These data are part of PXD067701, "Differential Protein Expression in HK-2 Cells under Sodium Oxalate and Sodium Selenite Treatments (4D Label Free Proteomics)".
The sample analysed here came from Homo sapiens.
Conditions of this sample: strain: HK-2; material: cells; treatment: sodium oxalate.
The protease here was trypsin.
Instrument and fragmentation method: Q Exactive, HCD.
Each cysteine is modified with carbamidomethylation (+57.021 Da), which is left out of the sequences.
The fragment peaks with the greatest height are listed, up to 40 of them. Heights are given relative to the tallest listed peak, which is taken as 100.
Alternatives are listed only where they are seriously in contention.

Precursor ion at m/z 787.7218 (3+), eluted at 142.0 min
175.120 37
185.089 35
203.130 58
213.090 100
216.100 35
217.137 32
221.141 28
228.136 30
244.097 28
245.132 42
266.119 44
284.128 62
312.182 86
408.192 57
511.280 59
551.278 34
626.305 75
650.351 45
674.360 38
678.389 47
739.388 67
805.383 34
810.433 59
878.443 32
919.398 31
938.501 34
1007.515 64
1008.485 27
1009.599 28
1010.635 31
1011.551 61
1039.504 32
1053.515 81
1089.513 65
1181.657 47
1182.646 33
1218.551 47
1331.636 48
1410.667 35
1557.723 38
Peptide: DPAPFYLFDEIDQALDAQHR, 0.99
PTMs: none
Molecular formula: C107H153N27O34
Intensity explained: 56%
Cleavages seen: 12 of 19
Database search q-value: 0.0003
Protein: Structural maintenance of chromosomes protein 3 (SMC3, Q9UQE7)
Location: 1135-1154
Protein's organism: Homo sapiens
Neutral mass: 2360.144 Da
Specificity: one end was not made by the enzyme
Fragment assignments: y1 (175.12), y2 (312.18), y4 (511.28), y5 (626.31), y6 (739.39), y7 (810.43), y8 (938.50), y9 (1053.52), y12 (1410.67), y13 (1557.72), y17++ (1039.50), b2 (213.09), b3 (284.13), b3-H2O (266.12), a2 (185.09), int(DQ-CO) (216.10), int(PF-CO) (217.14), int(DQ) (244.10), int(PF) (245.13), int(PFY) (408.19)